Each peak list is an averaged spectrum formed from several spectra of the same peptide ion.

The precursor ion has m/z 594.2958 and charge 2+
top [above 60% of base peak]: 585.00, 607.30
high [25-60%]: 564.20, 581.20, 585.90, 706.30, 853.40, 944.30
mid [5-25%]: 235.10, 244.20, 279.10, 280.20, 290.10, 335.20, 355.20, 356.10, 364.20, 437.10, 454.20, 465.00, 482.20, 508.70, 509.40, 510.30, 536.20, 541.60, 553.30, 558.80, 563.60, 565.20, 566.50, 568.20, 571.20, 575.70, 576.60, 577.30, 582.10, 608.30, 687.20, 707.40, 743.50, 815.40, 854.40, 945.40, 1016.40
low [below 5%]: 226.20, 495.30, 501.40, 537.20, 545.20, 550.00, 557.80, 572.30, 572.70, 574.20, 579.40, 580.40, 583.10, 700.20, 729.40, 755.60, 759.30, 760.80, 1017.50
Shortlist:
* GNYFVPHEPK: 99%
PTMs: none; Chemical formula: C56H78N14O15; Theoretical neutral mass: 1186.5771 Da; Intensity explained: 59%; Protein match: Large ribosomal subunit protein uL30B (rpl702, P25457); Location: 80-89; Protein's organism: Schizosaccharomyces pombe; Order taken from the database: G1-N2, P6-H7, P9-K10
Fragment ions: 244.20 [y2] | 607.30 [y5] | 706.30 [y6] | 853.40 [y7] | 1016.40 [y8] | 508.70 [y8^2] | 335.20 [b3] | 482.20 [b4] | 581.20 [b5] | 815.40 [b7] | 944.30 [b8] | 355.20 [y3-H2O] | 465.00 [b4-NH3] | 564.20 [b5-NH3] | 454.20 [a4] | 585.00 [precursor-H2O^2] | 565.20 [b5-NH3 isotope] | 608.30 [y5 isotope] | 707.40 [y6 isotope] | 854.40 [y7 isotope] | 945.40 [b8 isotope] | 1017.50 [y8 isotope]

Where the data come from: Organism(s): Schizosaccharomyces pombe. The spectra were recorded with CID fragmentation. MS2 resolution: low (0.5 m/z tolerance).